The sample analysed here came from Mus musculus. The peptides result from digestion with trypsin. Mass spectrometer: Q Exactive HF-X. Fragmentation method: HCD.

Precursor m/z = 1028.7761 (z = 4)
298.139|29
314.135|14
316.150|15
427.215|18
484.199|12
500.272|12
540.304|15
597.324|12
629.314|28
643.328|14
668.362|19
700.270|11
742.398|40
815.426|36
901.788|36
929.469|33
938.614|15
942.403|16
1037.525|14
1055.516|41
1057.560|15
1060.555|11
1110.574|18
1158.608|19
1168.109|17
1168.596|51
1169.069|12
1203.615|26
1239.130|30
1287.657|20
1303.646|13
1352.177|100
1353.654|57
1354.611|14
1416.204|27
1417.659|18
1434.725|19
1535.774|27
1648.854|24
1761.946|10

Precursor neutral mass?
4111.075 Da, obtained as 4 × (m/z − 1.00728).

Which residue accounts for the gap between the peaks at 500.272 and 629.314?
The residue mass of glutamate (E) is 129.043, which matches the gap of 129.042.

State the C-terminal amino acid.
Arginine, i.e. R.

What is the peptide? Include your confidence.
VTDLAELPSEILGAPEAADTDLEILTFETKNPTELAER (very high, 99%)

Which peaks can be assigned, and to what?
1352.177 (y24²⁺); 1055.516 (b10); 742.398 (b7); 815.426 (y7); 901.788 (y24³⁺); 929.469 (y8); 1239.130 (y22²⁺); 298.139 (b3-H2O); 629.314 (b6); 1416.204 (y26²⁺); 1535.774 (y13); 1203.615 (y21²⁺); 1648.854 (y14); 1287.657 (y11); 1158.608 (y10); 1434.725 (y12); 1110.574 (y19²⁺); 316.150 (b3); 1057.560 (y9); 540.304 (internal PSEIL); 1037.525 (b10-H2O); 314.135 (internal PSE); 1303.646 (y23²⁺); 597.324 (internal PSEILG); 500.272 (b5); 1761.946 (y15)

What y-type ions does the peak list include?
y7, y8, y9, y10, y11, y12, y13, y14, y15, y19, y21, y22, y23, y24 and y26.